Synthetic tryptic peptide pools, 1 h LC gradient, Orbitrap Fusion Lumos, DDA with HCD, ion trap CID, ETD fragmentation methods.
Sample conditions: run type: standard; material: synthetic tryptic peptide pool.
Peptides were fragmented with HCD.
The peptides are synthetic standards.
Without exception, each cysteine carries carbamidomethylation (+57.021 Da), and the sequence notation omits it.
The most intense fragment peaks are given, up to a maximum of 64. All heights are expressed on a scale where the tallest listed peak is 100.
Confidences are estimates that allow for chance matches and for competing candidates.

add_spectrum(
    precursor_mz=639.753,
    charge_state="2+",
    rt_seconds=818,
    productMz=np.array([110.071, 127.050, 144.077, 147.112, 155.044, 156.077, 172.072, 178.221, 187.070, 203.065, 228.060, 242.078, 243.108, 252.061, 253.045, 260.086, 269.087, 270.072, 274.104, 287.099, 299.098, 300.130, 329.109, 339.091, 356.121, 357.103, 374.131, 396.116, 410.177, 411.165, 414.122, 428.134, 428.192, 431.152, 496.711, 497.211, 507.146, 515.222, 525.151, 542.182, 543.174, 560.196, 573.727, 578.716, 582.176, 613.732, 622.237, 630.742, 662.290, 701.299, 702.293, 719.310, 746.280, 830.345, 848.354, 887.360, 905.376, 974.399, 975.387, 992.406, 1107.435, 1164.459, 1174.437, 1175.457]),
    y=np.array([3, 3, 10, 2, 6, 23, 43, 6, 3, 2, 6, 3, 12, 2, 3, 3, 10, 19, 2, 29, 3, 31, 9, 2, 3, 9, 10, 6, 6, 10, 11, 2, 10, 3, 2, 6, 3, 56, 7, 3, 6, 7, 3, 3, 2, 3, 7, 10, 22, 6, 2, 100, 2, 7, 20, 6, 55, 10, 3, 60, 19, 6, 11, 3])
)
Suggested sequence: NGDSGEGFSQGSH (very strong)
Modifications: none; Formula: C50H71N17O23; Calculated monoisotopic mass: 1277.4909 Da; Share of listed intensity explained: 89%; Precursor neutral mass: 1277.491 Da; Cleavage: one end was not made by the enzyme; Order not shown by the fragments: none
Peaks accounted for: {"y(1)": 156.077, "y(2)": 243.108, "y(3)": 300.130, "y(4)": 428.192, "y(5)": 515.222, "y(6)": 662.290, "y(7)": 719.310, "y(8)": 848.354, "y(9)": 905.376, "y(10)": 992.406, "y(10)²⁺": 496.711, "y(11)": 1107.435, "y(12)": 1164.459, "b(2)": 172.072, "b(3)": 287.099, "b(4)": 374.131, "b(5)": 431.152, "b(6)": 560.196, "y(4)-H2O": 410.177, "y(4)-NH3": 411.165, "y(5)-H2O": 497.211, "y(7)-H2O": 701.299, "y(8)-H2O": 830.345, "y(9)-H2O": 887.360, "y(10)-H2O": 974.399, "y(10)-NH3": 975.387, "y(12)-H2O²⁺": 573.727, "b(2)-NH3": 155.044, "b(3)-H2O": 269.087, "b(3)-NH3": 270.072, "b(4)-H2O": 356.121, "b(4)-NH3": 357.103, "b(5)-NH3": 414.122, "b(6)-H2O": 542.182, "b(6)-NH3": 543.174, "b(8)-H2O": 746.280, "a(2)": 144.077, "p-H2O²⁺": 630.742, "int GE": 187.070, "int DS": 203.065, "int GDS-H2O": 242.078, "int GDS": 260.086, "int SGE": 274.104, "imm. H": 110.071, "y(7)-H2O isotope": 702.293}